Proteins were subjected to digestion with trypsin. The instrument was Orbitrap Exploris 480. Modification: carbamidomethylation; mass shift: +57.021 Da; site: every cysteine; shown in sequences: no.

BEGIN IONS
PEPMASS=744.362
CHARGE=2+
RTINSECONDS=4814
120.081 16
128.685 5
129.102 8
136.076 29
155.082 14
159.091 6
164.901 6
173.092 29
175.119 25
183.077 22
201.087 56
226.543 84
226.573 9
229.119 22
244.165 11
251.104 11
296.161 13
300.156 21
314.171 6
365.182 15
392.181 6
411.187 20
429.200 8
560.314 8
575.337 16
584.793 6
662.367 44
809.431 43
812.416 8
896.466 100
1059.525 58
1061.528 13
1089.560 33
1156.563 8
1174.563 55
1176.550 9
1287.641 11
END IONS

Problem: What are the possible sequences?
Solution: EALDYSFSGVMLR, 99%

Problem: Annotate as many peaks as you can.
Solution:
- 896.466: y8
- 1059.525: y9
- 201.087: b2
- 1174.563: y10
- 662.367: y6
- 809.431: y7
- 136.076: immonium Y
- 173.092: a2
- 175.119: y1
- 229.119: int(LD)
- 183.077: b2-H2O
- 300.156: int(ALD)
- 411.187: b4-H2O
- 575.337: y5
- 120.081: immonium F
- 296.161: b3-H2O
- 1287.641: y11
- 251.104: int(YS)
- 1156.563: y10-H2O
- 429.200: b4
- 392.181: int(LDY)
- 314.171: b3

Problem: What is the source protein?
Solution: NADH-quinone oxidoreductase subunit D domain-containing protein (FOMPIDRAFT_1014731, S8FQE8, Fomitopsis schrenkii), residues 287 to 299.

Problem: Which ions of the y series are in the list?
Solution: y1, y5, y6, y7, y8, y9, y10 and y11.